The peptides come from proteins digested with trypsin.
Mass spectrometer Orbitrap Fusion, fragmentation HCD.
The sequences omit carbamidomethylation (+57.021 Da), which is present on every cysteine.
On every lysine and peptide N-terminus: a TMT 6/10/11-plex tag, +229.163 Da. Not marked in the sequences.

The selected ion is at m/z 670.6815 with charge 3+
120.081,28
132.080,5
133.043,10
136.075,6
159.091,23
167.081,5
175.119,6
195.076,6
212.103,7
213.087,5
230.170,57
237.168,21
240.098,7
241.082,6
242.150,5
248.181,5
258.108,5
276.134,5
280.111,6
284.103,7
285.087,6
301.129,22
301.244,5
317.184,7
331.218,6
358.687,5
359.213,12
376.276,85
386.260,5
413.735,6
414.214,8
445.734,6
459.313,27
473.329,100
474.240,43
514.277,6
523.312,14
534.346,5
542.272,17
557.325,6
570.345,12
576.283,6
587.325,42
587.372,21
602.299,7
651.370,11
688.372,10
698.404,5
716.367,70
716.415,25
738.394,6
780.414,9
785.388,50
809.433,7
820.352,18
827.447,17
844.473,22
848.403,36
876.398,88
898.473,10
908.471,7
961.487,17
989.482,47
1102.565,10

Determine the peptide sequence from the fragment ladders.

Given a precursor m/z of 670.6815 and a charge of 3+, the neutral mass equals 2009.023 Da.

y series (read from the C-terminus; start 19.018, water plus a proton):
y1 376.276: +357.258 = K(+229.16)
y2 523.312: +147.036 = M(+15.99)
y3 651.370: +128.058 = Q
y4 780.414: +129.044 = E
y5 908.471: +128.057 = Q
MH+ minus the last y ion: 1101.56 = an unassigned stretch

b series (read from the N-terminus; start 1.007, a proton):
b1 359.213: +358.206 = E with the terminal +229.16
b2 474.240: +115.027 = D
b3 587.325: +113.085 = L/I
b4 716.367: +129.042 = E
b5 876.398: +160.031 = C(+57.02)
b6 989.482: +113.084 = L/I
b7 1102.565: +113.083 = L/I

The match is EDLECLIQEQM[Oxidation]K (calculated mass 2009.022 Da). The masses do not tell L from I, so that choice is not read from the ladders.

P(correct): 99%
Peak annotations:
mz,ion
876.398,b5
376.276,y1
716.367,b4
230.170,tag ion
989.482,b6
474.240,b2
587.325,b3
848.403,a5
459.313,y2-CH4SO
716.415,y4-CH4SO
844.473,y5-CH4SO
587.372,y3-CH4SO
961.487,a6
523.312,y2
359.213,b1
651.370,y3
133.043,immonium C(cam)
1102.565,b7
688.372,a4
780.414,y4
908.471,y5
331.218,a1
445.734,y5-H2O++